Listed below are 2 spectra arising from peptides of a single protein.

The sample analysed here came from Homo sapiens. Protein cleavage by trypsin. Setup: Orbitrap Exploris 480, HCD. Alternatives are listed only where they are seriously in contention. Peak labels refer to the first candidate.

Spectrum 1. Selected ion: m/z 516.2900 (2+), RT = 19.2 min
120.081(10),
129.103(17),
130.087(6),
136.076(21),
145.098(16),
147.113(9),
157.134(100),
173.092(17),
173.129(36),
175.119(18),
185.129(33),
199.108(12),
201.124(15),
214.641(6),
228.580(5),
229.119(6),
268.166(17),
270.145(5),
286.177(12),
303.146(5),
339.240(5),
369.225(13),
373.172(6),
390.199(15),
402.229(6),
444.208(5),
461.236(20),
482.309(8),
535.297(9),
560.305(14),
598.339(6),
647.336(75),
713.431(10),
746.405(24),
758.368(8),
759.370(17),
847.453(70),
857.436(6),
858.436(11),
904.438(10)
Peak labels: {"y1": 147.113, "y3": 390.199, "y4": 461.236, "y5": 560.305, "y6": 647.336, "y7": 746.405, "y8": 847.453, "b2": 185.129, "b3": 286.177, "y1-H2O": 129.103, "y1-NH3": 130.087, "y3-NH3": 373.172, "y4-NH3": 444.208, "b3-H2O": 268.166, "a2": 157.134, "internal TV-CO": 173.129, "internal TV": 201.124}
Proposed sequence: AITVSVANEK, probability 99%

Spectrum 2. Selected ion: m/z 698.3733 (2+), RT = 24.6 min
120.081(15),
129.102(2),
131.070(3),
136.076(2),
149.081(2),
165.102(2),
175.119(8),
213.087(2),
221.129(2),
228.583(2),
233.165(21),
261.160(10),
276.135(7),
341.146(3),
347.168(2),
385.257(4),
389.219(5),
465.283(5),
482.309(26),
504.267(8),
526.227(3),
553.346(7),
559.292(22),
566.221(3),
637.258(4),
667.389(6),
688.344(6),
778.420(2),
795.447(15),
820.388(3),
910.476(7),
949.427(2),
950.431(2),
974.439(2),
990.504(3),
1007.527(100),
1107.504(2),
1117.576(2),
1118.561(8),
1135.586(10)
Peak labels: {"y1": 175.119, "y3": 385.257, "y4": 482.309, "y5": 553.346, "y6": 667.389, "y7": 795.447, "y8": 910.476, "y9": 1007.527, "y9(2+)": 504.267, "y10": 1135.586, "b2": 261.160, "b3": 389.219, "y4-NH3": 465.283, "y7-NH3": 778.420, "y9-NH3": 990.504, "y10-H2O": 1117.576, "y10-NH3": 1118.561, "y10-H2O(2+)": 559.292, "a2": 233.165, "internal PD": 213.087, "internal FQ": 276.135, "internal QPD": 341.146, "internal PDQNA": 526.227, "Imm-F": 120.081}
Proposed sequence: LFQPDQNAPPIR, probability 99%

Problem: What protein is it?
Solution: Kinesin-like protein KIF23 (KIF23, Q02241).

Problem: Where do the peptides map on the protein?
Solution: LFQPDQNAPPIR (795-806), AITVSVANEK (841-850).

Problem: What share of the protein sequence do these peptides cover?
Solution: The sequence coverage is 22 of 960 residues, equal to 2%.